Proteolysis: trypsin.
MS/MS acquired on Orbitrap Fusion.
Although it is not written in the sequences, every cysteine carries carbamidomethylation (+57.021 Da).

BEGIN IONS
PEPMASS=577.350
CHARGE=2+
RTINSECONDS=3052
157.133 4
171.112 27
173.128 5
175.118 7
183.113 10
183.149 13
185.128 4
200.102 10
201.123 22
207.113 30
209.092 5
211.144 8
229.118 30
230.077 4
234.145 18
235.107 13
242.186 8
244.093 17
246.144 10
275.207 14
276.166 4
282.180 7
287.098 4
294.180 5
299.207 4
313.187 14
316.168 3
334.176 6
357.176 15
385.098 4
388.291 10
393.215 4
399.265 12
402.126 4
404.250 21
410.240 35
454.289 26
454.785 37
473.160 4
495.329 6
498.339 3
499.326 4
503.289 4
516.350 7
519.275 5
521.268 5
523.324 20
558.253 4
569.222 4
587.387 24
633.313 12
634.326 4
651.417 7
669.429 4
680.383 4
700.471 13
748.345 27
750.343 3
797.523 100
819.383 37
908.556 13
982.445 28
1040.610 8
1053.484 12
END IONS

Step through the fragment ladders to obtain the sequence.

For the precursor at m/z 577.350 in charge state 2+, the neutral mass is 1152.685 Da.

Start at 19.018 (water plus a proton) and follow the y series from the C-terminus:
y2 275.207: +256.189 = a mass that would fit K + K
y3 388.291: +113.084 = L/I
y4 516.350: +128.059 = Q
y5 587.387: +71.037 = A
y6 700.471: +113.084 = L/I
y7 797.523: +97.052 = P
y9 1040.610: +243.087 = possibly D + Q, or E + N, or G + W (order not shown)
MH+ - last y ion: 113.08 = L/I

b ladder from the N-terminus, baseline proton = 1.007:
b2 229.118: +228.111 = possibly D + L/I, or E + V, or M + P (order not shown)
b3 357.176: +128.058 = Q

From b 229.118, y 1040.610 and the neutral mass: 115.03 = D

What the steps support is LDQPLAQL<256.189>; they leave the rest open. L = Leu or Ile.

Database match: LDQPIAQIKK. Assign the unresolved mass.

Gap 256.189 -> KK (256.190)
Whole peptide: calculated 1152.687 Da, measured 1152.685.

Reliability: 0.99
Annotated peaks: a_2 201.123; b_2 229.118; y_2 275.207; int PIA 282.180; int IAQ 313.187; b_3 357.176; y_3 388.291; y_7++ 399.265; int QPIA 410.240; y_8-NH3++ 454.785; y_4-H2O 498.339; y_4-NH3 499.326; y_4 516.350; int PIAQI 523.324; y_5 587.387; int PIAQIK 651.417; y_6 700.471; y_7 797.523; y_8-NH3 908.556; y_9 1040.610
Likely co-fragmented peptide: VAYADNDGISK (2+), giving b_2 171.112; y_2 234.145; b_3 334.176; y_4 404.250; y_5 519.275; y_7 748.345; y_8 819.383; y_9 982.445; y_10 1053.484